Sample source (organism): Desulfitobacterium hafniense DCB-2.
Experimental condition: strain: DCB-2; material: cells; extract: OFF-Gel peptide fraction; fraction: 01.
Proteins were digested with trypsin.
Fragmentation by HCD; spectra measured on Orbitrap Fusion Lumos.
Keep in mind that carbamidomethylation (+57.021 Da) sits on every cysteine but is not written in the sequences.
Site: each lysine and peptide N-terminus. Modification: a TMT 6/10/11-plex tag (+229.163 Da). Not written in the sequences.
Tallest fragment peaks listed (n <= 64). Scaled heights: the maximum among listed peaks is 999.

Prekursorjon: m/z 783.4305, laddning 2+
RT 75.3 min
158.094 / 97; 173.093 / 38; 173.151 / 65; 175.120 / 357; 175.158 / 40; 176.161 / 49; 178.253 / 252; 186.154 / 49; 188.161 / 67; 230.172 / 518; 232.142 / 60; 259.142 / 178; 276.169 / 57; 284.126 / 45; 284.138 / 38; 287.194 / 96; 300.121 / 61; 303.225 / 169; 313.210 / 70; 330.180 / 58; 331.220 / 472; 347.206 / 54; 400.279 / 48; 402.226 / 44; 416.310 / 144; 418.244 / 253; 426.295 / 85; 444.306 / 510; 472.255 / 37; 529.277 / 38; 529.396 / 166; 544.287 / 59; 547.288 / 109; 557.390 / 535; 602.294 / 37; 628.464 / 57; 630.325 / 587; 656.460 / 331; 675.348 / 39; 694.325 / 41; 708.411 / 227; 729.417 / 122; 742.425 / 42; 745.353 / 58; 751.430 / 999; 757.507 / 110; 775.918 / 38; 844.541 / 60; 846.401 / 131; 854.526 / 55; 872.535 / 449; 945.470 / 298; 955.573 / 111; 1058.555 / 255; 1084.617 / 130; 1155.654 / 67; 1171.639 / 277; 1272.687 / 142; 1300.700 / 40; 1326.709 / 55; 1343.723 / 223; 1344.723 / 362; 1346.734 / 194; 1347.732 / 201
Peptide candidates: {"TLIVTDM[+15.9949]EAATR": "99%"}
PTMs: oxidation on M7; Theoretical neutral mass: 1564.8333 Da; Intensity explained: 75%; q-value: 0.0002; Source protein: Chromosome partition protein Smc (smc, Q24U48); Species: Desulfitobacterium hafniense; Order not shown by the fragments: none
Fragment ions:
158.094 / 97 (y(1)-NH3); 173.093 / 38 (int. AT); 173.151 / 65 (unknown); 175.120 / 357 (y(1)); 175.158 / 40 (unknown); 176.161 / 49 (unknown); 178.253 / 252 (unknown); 186.154 / 49 (unknown); 188.161 / 67 (unknown); 230.172 / 518 (tag ion); 232.142 / 60 (unknown); 259.142 / 178 (y(2)-NH3); 276.169 / 57 (y(2)); 284.126 / 45 (unknown); 284.138 / 38 (unknown); 287.194 / 96 (unknown); 300.121 / 61 (unknown); 303.225 / 169 (a(1)); 313.210 / 70 (unknown); 330.180 / 58 (y(3)-NH3); 331.220 / 472 (b(1)); 347.206 / 54 (y(3)); 400.279 / 48 (unknown); 402.226 / 44 (unknown); 416.310 / 144 (a(2)); 418.244 / 253 (y(4)); 426.295 / 85 (b(2)-H2O); 444.306 / 510 (b(2)); 472.255 / 37 (unknown); 529.277 / 38 (y(5)-H2O); 529.396 / 166 (a(3)); 544.287 / 59 (unknown); 547.288 / 109 (y(5)); 557.390 / 535 (b(3)); 602.294 / 37 (unknown); 628.464 / 57 (a(4)); 630.325 / 587 (y(6)-CH4SO); 656.460 / 331 (b(4)); 675.348 / 39 (unknown); 694.325 / 41 (y(6)); 708.411 / 227 (unknown); 729.417 / 122 (unknown); 742.425 / 42 (unknown); 745.353 / 58 (y(7)-CH4SO); 751.430 / 999 (precursor-CH4SO++); 757.507 / 110 (b(5)); 775.918 / 38 (unknown); 844.541 / 60 (a(6)); 846.401 / 131 (y(8)-CH4SO); 854.526 / 55 (b(6)-H2O); 872.535 / 449 (b(6)); 945.470 / 298 (y(9)-CH4SO); 955.573 / 111 (b(7)-CH4SO); 1058.555 / 255 (y(10)-CH4SO); 1084.617 / 130 (b(8)-CH4SO); 1155.654 / 67 (b(9)-CH4SO); 1171.639 / 277 (y(11)-CH4SO); 1272.687 / 142 (b(10)-H2O); 1300.700 / 40 (unknown); 1326.709 / 55 (unknown); 1343.723 / 223 (unknown); 1344.723 / 362 (unknown); 1346.734 / 194 (unknown); 1347.732 / 201 (unknown)